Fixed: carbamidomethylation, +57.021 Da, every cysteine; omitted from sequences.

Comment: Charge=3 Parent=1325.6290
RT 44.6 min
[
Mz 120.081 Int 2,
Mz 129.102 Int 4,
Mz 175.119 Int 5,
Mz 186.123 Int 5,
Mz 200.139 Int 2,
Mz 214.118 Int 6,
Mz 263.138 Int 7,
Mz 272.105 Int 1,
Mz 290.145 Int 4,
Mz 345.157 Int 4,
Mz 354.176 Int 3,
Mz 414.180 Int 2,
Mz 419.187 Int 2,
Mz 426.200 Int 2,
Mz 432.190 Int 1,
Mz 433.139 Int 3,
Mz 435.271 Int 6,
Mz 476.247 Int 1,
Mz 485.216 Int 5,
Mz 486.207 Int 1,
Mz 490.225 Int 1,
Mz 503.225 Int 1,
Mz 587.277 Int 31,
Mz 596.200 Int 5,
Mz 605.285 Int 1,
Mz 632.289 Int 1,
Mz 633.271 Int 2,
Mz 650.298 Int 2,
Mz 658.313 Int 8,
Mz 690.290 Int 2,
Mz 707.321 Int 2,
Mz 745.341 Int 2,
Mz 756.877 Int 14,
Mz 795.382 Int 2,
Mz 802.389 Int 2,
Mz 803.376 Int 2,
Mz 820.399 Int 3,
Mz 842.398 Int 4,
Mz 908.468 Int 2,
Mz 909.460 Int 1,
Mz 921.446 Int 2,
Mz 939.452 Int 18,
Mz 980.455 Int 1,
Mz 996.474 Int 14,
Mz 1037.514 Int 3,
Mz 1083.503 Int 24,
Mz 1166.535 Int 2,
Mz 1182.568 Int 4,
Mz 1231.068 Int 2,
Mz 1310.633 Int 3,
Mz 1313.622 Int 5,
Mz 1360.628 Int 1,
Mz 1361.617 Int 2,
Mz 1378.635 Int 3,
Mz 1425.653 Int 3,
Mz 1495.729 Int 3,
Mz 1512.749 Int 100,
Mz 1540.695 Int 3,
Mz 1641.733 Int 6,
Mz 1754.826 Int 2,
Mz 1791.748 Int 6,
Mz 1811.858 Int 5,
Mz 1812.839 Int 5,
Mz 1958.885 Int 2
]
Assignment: AFDPLKN(deam)QDEINKNVMSAFGLTDDQVSGPPSAPAEDR
Estimated probability: 0.25
Also possible: AFDPLKNQDEIN(deam)KNVMSAFGLTDDQVSGPPSAPAEDR (prob. 0.25); AFDPLKNQDEINKN(deam)VMSAFGLTDDQVSGPPSAPAEDR (prob. 0.20); AFDPLKNQ(deam)DEINKNVMSAFGLTDDQVSGPPSAPAEDR (prob. 0.15)
The doubt is over which residue is modified.
Protein match: Protein TFG (TFG, Q92734)
Residues: 167-203
Annotated peaks (first sequence): 175.119: y1 +R, 290.145: y2 +D, 419.187: y3 +E, 490.225: y4 +A, 587.277: y5 +P, 658.313: y6 +A, 745.341: y7 +S, 842.398: y8 +P, 939.452: y9 +P, 996.474: y10 +G, 1083.503: y11 +S, 1182.568: y12 +V, 1310.633: y13 +Q, 1425.653: y14 +D, 1540.695: y15 +D, 1641.733: y16 +T, 1754.826: y17 +L, 1811.858: y18 +G, 1958.885: y19 +F, 1231.068: y24++, 921.446: y9-H2O, 1812.839: y34-NH3++, 186.123: NV-CO internal, 214.118: NV internal, 345.157: NVM internal, 432.190: NVMS internal, 120.081: imm(F)

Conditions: Organism of origin: Homo sapiens. These are HCD spectra.